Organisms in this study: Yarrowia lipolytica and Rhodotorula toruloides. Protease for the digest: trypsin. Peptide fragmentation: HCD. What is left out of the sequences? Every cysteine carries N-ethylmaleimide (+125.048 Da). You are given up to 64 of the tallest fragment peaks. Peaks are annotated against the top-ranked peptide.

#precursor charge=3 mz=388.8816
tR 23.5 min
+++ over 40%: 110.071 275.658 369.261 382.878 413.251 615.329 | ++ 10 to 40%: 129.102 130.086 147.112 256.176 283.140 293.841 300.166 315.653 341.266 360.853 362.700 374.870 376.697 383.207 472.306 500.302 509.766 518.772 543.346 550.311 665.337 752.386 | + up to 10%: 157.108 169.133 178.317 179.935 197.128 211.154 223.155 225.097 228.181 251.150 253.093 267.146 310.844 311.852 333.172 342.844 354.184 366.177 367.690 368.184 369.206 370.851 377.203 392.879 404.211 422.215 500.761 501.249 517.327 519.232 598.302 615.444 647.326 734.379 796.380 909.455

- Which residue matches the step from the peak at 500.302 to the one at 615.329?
  The two peaks differ by 115.027; this matches aspartate (D), residue mass 115.027.

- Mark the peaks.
  147.112 -> y1, 300.166 -> y2, 413.251 -> y3, 550.311 -> y4, 275.658 -> y4 2+, 665.337 -> y5, 333.172 -> y5 2+, 796.380 -> y6, 909.455 -> y7, 256.176 -> b2, 369.261 -> b3, 500.302 -> b4, 615.329 -> b5, 752.386 -> b6, 376.697 -> b6 2+, 509.766 -> b8 2+, 129.102 -> y1-H2O, 130.086 -> y1-NH3, 283.140 -> y2-NH3, 267.146 -> y4-NH3 2+, 647.326 -> y5-H2O, 598.302 -> b5-NH3, 734.379 -> b6-H2O, 367.690 -> b6-H2O 2+, 368.184 -> b6-NH3 2+, 500.761 -> b8-H2O 2+, 501.249 -> b8-NH3 2+, 228.181 -> a2, 341.266 -> a3, 472.306 -> a4, 382.878 -> p-H2O 3+, 383.207 -> p-NH3 3+, 223.155 -> internal-HI-CO, 225.097 -> internal-DH-CO, 251.150 -> internal-HI, 253.093 -> internal-DH, 366.177 -> internal-DHI, 519.232 -> internal-DHIH[+15.9949], 110.071 -> imm(H)

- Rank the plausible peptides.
  RVLMDHIH[+15.9949]K
P(correct): 90%

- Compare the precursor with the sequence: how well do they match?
  m/z (calc) = 388.8817; error = -0.3 ppm.

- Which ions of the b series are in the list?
  b2, b3, b4, b5, b6 and b8.